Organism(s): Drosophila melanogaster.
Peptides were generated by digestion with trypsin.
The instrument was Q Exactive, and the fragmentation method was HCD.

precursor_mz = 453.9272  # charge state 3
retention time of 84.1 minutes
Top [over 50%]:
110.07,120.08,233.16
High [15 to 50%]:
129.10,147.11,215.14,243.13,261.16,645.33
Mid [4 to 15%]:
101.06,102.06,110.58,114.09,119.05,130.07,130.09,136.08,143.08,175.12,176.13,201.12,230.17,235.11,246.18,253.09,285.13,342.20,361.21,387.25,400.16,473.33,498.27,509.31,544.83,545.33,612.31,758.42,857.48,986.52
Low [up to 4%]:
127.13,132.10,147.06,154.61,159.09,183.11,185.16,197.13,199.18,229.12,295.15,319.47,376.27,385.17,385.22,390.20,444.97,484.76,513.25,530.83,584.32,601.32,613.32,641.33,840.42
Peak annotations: 147.11 is y1; 246.18 is y2; 361.21 is y3; 498.27 is y4; 645.33 is y5; 758.42 is y6; 857.48 is y7; 986.52 is y8; 261.16 is b2; 129.10 is y1-H2O; 130.09 is y1-NH3; 484.76 is y8-H2O++; 233.16 is a2; 201.12 is EV-CO internal; 215.14 is LE-CO internal; 229.12 is EV internal; 243.13 is LE internal; 253.09 is HD internal; 285.13 is FH internal; 342.20 is LEV internal; 390.20 is FLE internal; 400.16 is FHD internal; 513.25 is LFHD internal; 102.06 is imm(E); 110.07 is imm(H); 120.08 is imm(F)
Best candidate: IFLEVLFHDVK
Posterior probability: 99%
Close rivals: nothing close
PTMs: none
Monoisotopic mass: 1358.7598 Da
Precursor error: -0.0 ppm
Share of listed intensity explained: 70%
Cleavages seen: 9 of 10
Peptide ends: one end was not made by the enzyme
Order not shown by the fragments: I1-F2